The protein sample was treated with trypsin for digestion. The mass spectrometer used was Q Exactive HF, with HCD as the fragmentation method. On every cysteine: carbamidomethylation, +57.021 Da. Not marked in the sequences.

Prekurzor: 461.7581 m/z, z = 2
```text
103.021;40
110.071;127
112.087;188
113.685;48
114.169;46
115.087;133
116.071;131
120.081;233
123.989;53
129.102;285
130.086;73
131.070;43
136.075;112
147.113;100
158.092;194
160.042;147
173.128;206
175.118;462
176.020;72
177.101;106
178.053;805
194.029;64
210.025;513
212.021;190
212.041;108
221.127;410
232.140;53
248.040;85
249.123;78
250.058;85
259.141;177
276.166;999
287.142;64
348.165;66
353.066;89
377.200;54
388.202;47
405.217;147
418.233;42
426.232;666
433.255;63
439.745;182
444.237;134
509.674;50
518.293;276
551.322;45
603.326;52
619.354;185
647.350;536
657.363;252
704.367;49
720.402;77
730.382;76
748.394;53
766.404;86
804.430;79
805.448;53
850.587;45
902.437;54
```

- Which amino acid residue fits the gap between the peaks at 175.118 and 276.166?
  Difference 101.048, in line with threonine (T) (residue mass 101.048).

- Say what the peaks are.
  112.087 (imm R-17); 120.081 (imm F); 158.092 (y_1-17); 175.118 (y_1); 221.127 (a_2); 249.123 (b_2); 259.141 (y_2-17); 276.166 (y_2); 388.202 (b_3-17); 405.217 (b_3); 518.293 (y_4); 619.354 (a_5); 647.350 (b_5); 657.363 (y_5-17); 720.402 (a_6); 730.382 (b_6-18); 748.394 (b_6); 804.430 (y_6-17)

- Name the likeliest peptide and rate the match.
  TFRIETR
Confidence: 85%

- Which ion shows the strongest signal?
  Ion: y_2. m/z: 276.166. Corresponds to the last 2 residues (TR), charge 1+.

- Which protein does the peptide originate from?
  Eukaryotic translation initiation factor 3 subunit G (Eif3g, Q9Z1D1), residues 84 to 90; it is shared, with other genes numbering 1.